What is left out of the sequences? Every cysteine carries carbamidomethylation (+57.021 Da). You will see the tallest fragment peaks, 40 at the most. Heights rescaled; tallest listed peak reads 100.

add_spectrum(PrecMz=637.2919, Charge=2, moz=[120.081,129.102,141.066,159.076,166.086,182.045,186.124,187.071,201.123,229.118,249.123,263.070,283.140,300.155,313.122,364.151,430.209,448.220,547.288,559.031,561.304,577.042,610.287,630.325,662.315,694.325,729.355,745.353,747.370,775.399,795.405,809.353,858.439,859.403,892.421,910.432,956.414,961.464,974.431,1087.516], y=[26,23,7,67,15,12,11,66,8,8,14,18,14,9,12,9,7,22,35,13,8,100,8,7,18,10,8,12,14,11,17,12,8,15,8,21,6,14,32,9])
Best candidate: DALN(+0.98)GKFVDM(+15.99)F
Confidence in the match: near certain
Chemical formula: C57H84N12O19S | Calculated mass: 1272.5696 Da | Error: -0.3 ppm | Matched intensity: 59% | Order not shown by the fragments: D1-A2, G5-F7, V8-D9
Assigned peaks: {"a2": 159.08, "b2": 187.07, "y8": 974.43, "imm F": 120.08, "int N(+0.98)GKF": 448.22, "y8-CH4SO": 910.43, "int DM(+15.99)": 263.07, "y7-CH4SO": 795.41, "y7": 859.40, "y1": 166.09, "b7": 747.37, "b9": 961.46, "y2-CH4SO": 249.12, "y2": 313.12, "int GK": 186.12, "y9": 1087.52, "b3": 300.16, "y3-CH4SO": 364.15, "y5-CH4SO": 610.29, "int LN(+0.98)": 229.12, "b7-H2O": 729.36, "int LN(+0.98)-CO": 201.12, "y7^2": 430.21, "y8-H2O": 956.41}

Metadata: The sample was obtained from Caenorhabditis elegans. Conditions of this sample: strain: syp-4::ha(ie29); gfp::cosa-1(meIs8); genotype: HA-tagged SYP-4, GFP-tagged COSA-1; material: meiotic nuclei from germline; time: young adult (48 hours after L1); medium: peptone-enriched nematode growth medium with E. coli OP50; treatment: bait: anti-HA antibody (SYP-4::HA); extract: anti-HA immunoprecipitation, in-gel digestion. The digest was prepared with chymotrypsin.